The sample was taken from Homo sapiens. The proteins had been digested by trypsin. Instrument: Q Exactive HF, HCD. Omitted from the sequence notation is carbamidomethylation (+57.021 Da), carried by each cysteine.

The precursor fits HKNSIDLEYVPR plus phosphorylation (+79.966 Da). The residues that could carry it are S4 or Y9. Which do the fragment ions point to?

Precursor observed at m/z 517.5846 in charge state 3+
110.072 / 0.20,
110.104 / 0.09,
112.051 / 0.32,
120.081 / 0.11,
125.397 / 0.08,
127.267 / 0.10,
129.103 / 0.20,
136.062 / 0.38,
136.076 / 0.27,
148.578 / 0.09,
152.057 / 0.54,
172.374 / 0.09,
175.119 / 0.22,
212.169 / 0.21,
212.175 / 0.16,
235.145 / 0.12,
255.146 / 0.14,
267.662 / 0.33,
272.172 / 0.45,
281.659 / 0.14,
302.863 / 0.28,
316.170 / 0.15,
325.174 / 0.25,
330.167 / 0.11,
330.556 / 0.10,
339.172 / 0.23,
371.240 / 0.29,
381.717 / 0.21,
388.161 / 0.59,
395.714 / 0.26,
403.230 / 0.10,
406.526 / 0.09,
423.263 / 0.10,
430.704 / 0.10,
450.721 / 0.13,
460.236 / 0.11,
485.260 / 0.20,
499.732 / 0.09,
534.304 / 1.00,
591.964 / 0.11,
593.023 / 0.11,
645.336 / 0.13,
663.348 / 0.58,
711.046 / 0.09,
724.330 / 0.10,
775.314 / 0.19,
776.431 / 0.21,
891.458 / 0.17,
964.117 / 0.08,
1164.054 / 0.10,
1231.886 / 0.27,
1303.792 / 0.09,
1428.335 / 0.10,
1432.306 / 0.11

Localization to S4 is in line with b6^2+ at 388.161, y4 at 534.304 and y5 at 663.348; localization to Y9 is not. Position of the modification: S4. Written out: HKNS[Phospho]IDLEYVPR.

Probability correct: 99%
Fragment matches:
  110.072 imm. H
  136.076 imm. Y
  175.119 y1
  255.146 y2-17
  272.172 y2
  281.659 b5-98^2+
  339.172 b6-98^2+
  371.240 y3
  388.161 b6^2+
  395.714 b7-98^2+
  460.236 b8-98^2+
  534.304 y4
  645.336 y5-18
  663.348 y5
  775.314 b6
  776.431 y6
  891.458 y7